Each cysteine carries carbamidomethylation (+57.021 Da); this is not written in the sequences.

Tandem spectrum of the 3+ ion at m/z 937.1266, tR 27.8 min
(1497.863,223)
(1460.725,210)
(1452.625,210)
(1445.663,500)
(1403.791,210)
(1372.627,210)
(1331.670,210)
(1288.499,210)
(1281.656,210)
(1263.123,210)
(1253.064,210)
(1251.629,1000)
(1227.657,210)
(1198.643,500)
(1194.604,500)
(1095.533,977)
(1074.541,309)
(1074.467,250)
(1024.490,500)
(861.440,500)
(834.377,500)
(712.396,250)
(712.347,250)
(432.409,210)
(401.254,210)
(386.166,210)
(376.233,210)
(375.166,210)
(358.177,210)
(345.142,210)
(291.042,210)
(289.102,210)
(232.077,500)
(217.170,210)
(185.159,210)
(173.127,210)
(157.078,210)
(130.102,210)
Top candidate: CAGEIAAVKNDVCGLGVAYESNVSGIR
Confidence: probable, 90%
Lower-ranked matches: none in contention
Mods: only the fixed ones | Elemental formula: C117H193N35O41S2 | Calculated mass: 2808.3535 Da | Error: +1.6 ppm | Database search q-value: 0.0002
Fragment assignments: {"1251.629": "y12+", "1095.533": "y10+", "232.077": "b2+", "861.440": "y8+", "1024.490": "y9+", "1194.604": "y11+", "1445.663": "b14+", "289.102": "b3+", "1253.064": "b25-NH3++"}

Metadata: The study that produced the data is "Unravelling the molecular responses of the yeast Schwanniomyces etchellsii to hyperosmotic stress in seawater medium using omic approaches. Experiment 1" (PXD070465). Experimental condition: organism: Schwanniomyces etchellsii; strain: CECT 11406; material: yeast cells. The peptides result from digestion with trypsin. Instrument | TripleTOF 6600+.